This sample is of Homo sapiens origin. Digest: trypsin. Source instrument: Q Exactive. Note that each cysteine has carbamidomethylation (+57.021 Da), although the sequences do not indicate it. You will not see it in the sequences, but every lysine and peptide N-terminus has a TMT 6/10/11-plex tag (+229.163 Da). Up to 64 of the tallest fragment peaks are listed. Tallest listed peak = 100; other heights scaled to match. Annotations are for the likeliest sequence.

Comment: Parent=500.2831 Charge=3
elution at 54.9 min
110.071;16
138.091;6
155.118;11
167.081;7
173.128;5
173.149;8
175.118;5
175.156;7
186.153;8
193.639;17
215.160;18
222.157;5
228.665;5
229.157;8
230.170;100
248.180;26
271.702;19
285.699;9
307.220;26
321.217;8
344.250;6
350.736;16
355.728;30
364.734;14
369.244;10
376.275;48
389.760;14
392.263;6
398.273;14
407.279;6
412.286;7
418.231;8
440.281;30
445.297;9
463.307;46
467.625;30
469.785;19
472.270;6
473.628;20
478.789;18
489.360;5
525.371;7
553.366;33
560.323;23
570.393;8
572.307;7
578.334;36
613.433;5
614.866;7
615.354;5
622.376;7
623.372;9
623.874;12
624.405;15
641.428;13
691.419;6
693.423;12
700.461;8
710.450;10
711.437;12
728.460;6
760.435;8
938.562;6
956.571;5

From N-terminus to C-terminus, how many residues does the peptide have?
9 residues.

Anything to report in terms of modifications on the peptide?
Yes; phosphorylation on S5.

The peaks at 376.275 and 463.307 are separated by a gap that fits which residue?
Spacing 87.032 -> serine (S), residue mass 87.032.

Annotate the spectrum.
intact tag 230.170
y1 376.275
y2 463.307
y3 578.334
b3-NH3 553.366
b5-H3PO4++ 355.728
b2-NH3 440.281
parent-H3PO4+++ 467.625
y3-H2O 560.323
b7-H3PO4++ 469.785
b1++ 193.639
b4-NH3 624.405
b4 641.428
b5-H3PO4 710.450
y2-H2O 445.297
b3++ 285.699
b2++ 229.157
b3 570.393
b4++ 321.217
y5-H3PO4 760.435
b7-H3PO4 938.562
y4 691.419
a4 613.433

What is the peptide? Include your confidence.
RALAS[Phospho]IDSK (99%)

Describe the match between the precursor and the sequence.
The computed m/z is 500.2847; the error is therefore -3.1 ppm.

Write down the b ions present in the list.
b1, b2, b3 and b4.

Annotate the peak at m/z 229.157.
m/z 229.157 is labelled b2++, which refers to the first 2 residues (RA), charge 2+.

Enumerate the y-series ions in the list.
y1, y2, y3 and y4.